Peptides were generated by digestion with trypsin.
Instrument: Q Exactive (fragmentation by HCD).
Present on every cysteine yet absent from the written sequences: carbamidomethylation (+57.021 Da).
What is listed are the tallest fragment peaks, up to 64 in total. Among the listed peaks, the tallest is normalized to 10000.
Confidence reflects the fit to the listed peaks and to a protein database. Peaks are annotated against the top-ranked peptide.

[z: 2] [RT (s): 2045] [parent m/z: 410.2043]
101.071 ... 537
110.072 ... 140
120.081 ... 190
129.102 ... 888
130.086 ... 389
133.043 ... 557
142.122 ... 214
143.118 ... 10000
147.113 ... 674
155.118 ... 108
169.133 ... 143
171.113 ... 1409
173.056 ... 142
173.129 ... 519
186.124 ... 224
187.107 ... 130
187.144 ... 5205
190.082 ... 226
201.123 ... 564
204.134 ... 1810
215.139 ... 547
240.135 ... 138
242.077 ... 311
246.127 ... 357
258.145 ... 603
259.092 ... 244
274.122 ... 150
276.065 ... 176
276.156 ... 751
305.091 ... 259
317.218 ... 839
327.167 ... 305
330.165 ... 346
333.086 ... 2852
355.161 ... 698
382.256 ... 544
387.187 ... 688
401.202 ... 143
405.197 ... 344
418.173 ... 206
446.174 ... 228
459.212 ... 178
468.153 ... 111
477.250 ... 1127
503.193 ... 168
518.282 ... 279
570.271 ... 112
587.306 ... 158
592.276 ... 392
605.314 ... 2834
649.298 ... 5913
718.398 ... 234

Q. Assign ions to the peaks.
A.
y1+ 147.113
y2+ 204.134
y3+ 317.218
y4+ 477.250
y5+ 592.276
y6+ 649.298
b2+ 171.113
b5+ 503.193
y1-H2O+ 129.102
y1-NH3+ 130.086
y2-H2O+ 186.124
y2-NH3+ 187.107
a2+ 143.118
prec-H2O++ 401.202
internal GD 173.056
internal CI-CO 246.127
internal CI 274.122
internal DC 276.065
internal GDC 333.086
imm C(cam) 133.043

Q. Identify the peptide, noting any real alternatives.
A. GLGDCIGK (prob. 99%)

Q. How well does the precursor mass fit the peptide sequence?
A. theoretical_mz=410.2051; error=-1.9 ppm.

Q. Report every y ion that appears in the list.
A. y1, y2, y3, y4, y5 and y6.

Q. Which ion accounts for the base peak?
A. m/z: 143.118 | Ion: a2+ | Description: the first 2 residues (GL), charge 1+, minus CO